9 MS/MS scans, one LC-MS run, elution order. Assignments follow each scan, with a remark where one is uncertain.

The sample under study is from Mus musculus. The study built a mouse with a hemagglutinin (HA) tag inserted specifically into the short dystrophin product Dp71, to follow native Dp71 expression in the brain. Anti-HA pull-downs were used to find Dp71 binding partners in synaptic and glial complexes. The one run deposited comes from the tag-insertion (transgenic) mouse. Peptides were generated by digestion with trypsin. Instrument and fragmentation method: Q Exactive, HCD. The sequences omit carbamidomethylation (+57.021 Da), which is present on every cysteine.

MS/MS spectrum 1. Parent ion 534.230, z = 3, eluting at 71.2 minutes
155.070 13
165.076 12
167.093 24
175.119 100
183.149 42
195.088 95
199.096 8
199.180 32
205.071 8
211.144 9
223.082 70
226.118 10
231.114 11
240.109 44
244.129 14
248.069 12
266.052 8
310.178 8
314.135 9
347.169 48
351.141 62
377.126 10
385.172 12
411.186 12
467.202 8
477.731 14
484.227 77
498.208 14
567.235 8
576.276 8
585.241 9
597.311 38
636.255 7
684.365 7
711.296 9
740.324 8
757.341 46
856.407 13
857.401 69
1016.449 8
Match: (+27.99)-GHQFSCVCLHGDR, probability 0.85; alternatively something else, probability 0.15
Formula: C65H97N23O21S2 | Source protein: ATP-dependent RNA helicase DDX1 (Ddx1, Q91VR5) | Measured neutral mass: 1599.668 Da | Residues whose order the peaks leave open: G1-H2, G11-D12
Matched peaks:
- y1, 175.119
- y3, 347.169
- y4, 484.227
- y5, 597.311
- y6, 757.341
- y7, 856.407
- y8, 1016.449
- b2, 223.082
- b3, 351.141
- b4, 498.208
- b5, 585.241
- y4-NH3, 467.202
- b2-H2O, 205.071
- b5-H2O, 567.235
- a2, 195.088
- internal-SC, 248.069

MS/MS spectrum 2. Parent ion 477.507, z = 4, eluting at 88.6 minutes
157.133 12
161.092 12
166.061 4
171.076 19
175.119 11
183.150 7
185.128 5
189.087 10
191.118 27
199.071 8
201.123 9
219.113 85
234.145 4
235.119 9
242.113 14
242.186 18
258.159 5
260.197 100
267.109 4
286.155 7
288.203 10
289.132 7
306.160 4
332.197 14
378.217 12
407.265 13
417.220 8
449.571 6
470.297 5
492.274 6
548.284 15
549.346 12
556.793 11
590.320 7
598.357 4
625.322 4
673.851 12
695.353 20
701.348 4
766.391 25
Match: KVWFPHELDGQGAR(+14.02)PR, probability 0.35; alternatively something else, probability 0.65
Measured neutral mass: 1905.999 Da
Matched peaks:
- y1, 175.119
- y7++, 378.217
- y9++, 492.274
- y10++, 556.793
- y11++, 625.322
- y11+++, 417.220
- y12++, 673.851
- y12+++, 449.571
- y10-NH3++, 548.284

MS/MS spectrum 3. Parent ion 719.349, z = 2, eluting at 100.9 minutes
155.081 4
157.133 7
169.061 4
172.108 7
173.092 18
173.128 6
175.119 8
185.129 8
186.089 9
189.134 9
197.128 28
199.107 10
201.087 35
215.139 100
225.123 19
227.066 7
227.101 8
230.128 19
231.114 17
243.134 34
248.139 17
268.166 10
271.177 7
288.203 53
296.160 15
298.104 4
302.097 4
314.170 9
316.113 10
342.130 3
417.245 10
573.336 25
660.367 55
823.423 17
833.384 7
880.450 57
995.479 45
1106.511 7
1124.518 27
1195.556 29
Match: ELAEDGYSGVEVR(+14.02), probability 0.90
Formula: C61H96N16O24 | Source protein: Small ribosomal subunit protein uS3 (Rps3, P62908) | Measured neutral mass: 1436.683 Da | Residues whose order the peaks leave open: E1-L2, G9-V10
Matched peaks:
- y1, 189.134
- y2, 288.203
- y3, 417.245
- y5, 573.336
- y6, 660.367
- y7, 823.423
- y8, 880.450
- y9, 995.479
- y10, 1124.518
- y11, 1195.556
- b2, 243.134
- b3, 314.170
- y1-NH3, 172.108
- y2-NH3, 271.177
- y10-H2O, 1106.511
- b2-H2O, 225.123
- b3-H2O, 296.160
- a2, 215.139
- internal-LA-CO, 157.133
- internal-AE-CO, 173.092
- internal-LA, 185.129
- internal-AE, 201.087
- internal-AED-H2O, 298.104
- internal-EDG, 302.097
- internal-AED, 316.113

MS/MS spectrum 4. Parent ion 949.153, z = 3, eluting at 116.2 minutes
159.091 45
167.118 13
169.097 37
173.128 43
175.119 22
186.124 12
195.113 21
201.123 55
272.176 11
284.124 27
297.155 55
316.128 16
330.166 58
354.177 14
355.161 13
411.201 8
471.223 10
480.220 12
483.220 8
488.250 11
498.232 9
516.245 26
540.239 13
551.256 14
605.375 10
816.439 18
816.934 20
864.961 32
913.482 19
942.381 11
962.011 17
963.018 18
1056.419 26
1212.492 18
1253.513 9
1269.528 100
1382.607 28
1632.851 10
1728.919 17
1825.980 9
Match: (+27.99)-SAPAQGGSAPAPPPPPTHTVQHEGFLLR, probability 0.40; alternatively something else, probability 0.60
Measured neutral mass: 2844.437 Da
Matched peaks:
- y1, 175.119
- y5, 605.375
- y14++, 816.439
- y15, 1728.919
- y15++, 864.961
- y16, 1825.980
- y16++, 913.482
- y17++, 962.011
- b3, 284.124
- b4, 355.161
- b5, 483.220
- b6, 540.239
- internal-PAQ, 297.155
- internal-PAQG, 354.177
- internal-PAQGG, 411.201
- internal-PAQGGS, 498.232

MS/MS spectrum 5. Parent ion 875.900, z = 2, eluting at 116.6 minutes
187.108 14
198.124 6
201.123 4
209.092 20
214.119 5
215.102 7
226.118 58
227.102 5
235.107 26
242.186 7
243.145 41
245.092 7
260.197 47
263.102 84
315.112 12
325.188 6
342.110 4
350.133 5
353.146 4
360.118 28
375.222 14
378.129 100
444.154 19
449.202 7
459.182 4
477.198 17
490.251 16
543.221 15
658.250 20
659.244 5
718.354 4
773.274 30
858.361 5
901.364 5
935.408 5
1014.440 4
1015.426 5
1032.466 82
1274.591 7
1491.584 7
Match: (+27.99)-SFDVNKPGCEVDDLK, probability 0.80; alternatively S(+27.99)FDVNKPGCEVDDLK, probability 0.10
The site of the modification is ambiguous.
Measured neutral mass: 1749.785 Da
Matched peaks (first sequence):
- y2, 260.197
- y3, 375.222
- y4, 490.251
- y6, 718.354
- y8, 935.408
- y9, 1032.466
- y11, 1274.591
- b2, 263.102
- b3, 378.129
- b4, 477.198
- y2-H2O, 242.186
- b2-H2O, 245.092
- b3-H2O, 360.118
- b4-H2O, 459.182
- b9-H2O, 1015.426
- a2, 235.107
- a3, 350.133
- a4, 449.202
- internal-DV-CO, 187.108
- internal-VN, 214.119
- internal-DV, 215.102
- internal-NK, 243.145
- internal-PGC, 315.112
- internal-PGCE, 444.154
- internal-PGCEV, 543.221
- internal-PGCEVD, 658.250

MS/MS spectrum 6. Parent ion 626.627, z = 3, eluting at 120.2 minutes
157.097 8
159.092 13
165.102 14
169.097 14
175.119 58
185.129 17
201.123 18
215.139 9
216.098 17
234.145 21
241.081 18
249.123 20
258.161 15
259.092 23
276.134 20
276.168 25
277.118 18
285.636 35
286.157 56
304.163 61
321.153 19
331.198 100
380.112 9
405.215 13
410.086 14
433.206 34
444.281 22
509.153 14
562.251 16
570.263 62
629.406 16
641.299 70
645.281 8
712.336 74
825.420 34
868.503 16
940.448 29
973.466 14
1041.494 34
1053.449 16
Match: (+27.99)-KFEEFQTDLAAHEER, probability 0.90
Formula: C82H120N22O29 | Source protein: Spectrin alpha chain, non-erythrocytic 1 (Sptan1, P16546) | Measured neutral mass: 1876.859 Da | Residues whose order the peaks leave open: F5-Q6, H12-E14
Matched peaks:
- y1, 175.119
- y4, 570.263
- y4++, 285.636
- y5, 641.299
- y5++, 321.153
- y6, 712.336
- y7, 825.420
- y8, 940.448
- y9, 1041.494
- b1, 157.097
- b2, 304.163
- b3, 433.206
- b4, 562.251
- b8, 1053.449
- y4-NH3++, 277.118
- b2-H2O, 286.157
- a2, 276.168
- a3, 405.215
- internal-LA, 185.129
- internal-EE-H2O, 241.081
- internal-EE, 259.092
- internal-FQ, 276.134

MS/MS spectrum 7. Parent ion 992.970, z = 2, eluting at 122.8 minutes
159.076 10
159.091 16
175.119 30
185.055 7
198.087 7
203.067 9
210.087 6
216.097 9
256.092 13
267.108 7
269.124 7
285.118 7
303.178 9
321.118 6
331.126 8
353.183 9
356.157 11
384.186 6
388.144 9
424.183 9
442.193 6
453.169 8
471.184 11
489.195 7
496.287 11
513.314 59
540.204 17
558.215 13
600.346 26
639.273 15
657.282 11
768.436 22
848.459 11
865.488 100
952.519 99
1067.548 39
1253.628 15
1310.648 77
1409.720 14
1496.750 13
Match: N(+0.98)SAGGTSVGWDSPPASPLQR, probability 0.99
Formula: C84H129N25O31 | Source protein: Alpha-1-syntrophin (Snta1, Q61234) | Measured neutral mass: 1983.925 Da | Residues whose order the peaks leave open: N1-S2, A3-G4, P14-A15, P17-L18
Matched peaks:
- y1, 175.119
- y2, 303.178
- y4, 513.314
- y5, 600.346
- y7, 768.436
- y8, 865.488
- y9, 952.519
- y10, 1067.548
- y11, 1253.628
- y12, 1310.648
- y13, 1409.720
- y14, 1496.750
- b2, 203.067
- b4, 331.126
- b5, 388.144
- b6, 489.195
- y4-NH3, 496.287
- y8-NH3, 848.459
- b2-H2O, 185.055
- b3-H2O, 256.092
- b6-H2O, 471.184
- b7-H2O, 558.215
- b8-H2O, 657.282
- internal-SA, 159.076
- internal-SAG-H2O, 198.087
- internal-SAG, 216.097
- internal-SPPA, 353.183
- immonium W, 159.091

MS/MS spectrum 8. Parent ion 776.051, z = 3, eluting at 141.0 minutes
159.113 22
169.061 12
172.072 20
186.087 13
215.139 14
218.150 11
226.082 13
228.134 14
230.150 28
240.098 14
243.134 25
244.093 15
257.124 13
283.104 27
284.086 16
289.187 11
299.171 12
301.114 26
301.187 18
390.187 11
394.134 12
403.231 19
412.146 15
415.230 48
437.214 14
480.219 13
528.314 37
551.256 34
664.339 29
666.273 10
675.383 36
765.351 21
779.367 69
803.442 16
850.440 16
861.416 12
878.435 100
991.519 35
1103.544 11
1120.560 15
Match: LGEHNIDVLEGGEQFIDAEKI, probability 0.90
Formula: C102H160N26O36 | Measured neutral mass: 2325.131 Da | Peptide ends: one end was not made by the enzyme | Residues whose order the peaks leave open: L1-H4, G11-I21
Matched peaks:
- b4, 437.214
- b5, 551.256
- b6, 664.339
- b7, 779.367
- b7++, 390.187
- b8, 878.435
- b9, 991.519
- b10, 1120.560
- b8-NH3, 861.416
- b10-NH3, 1103.544
- a8, 850.440
- internal-EGG-H2O, 226.082
- internal-EGG, 244.093
- internal-HNID, 480.219

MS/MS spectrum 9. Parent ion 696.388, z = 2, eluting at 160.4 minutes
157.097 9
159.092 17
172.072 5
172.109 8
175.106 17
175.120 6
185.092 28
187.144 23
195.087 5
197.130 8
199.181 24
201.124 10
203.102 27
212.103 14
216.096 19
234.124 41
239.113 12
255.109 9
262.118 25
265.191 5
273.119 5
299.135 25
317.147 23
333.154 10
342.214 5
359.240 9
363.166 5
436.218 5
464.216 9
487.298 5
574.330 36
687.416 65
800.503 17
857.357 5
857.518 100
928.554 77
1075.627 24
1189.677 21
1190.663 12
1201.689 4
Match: TTNFAGILSQGLR(+14.02), probability 0.80; alternatively something else, probability 0.20
Measured neutral mass: 1390.761 Da
Matched peaks:
- y3, 359.240
- y4, 487.298
- y5, 574.330
- y6, 687.416
- y7, 800.503
- y8, 857.518
- y9, 928.554
- y10, 1075.627
- y11, 1189.677
- b2, 203.102
- b3, 317.147
- b4, 464.216
- y1-NH3, 172.109
- y3-NH3, 342.214
- b2-H2O, 185.092
- b3-H2O, 299.135
- a2, 175.106
- a4, 436.218
- internal-LS, 201.124
- internal-TN, 216.096
- internal-NF-CO, 234.124
- internal-SQG-H2O, 255.109
- internal-NF, 262.118
- internal-SQG, 273.119
- internal-NFA, 333.154
- internal-TNF, 363.166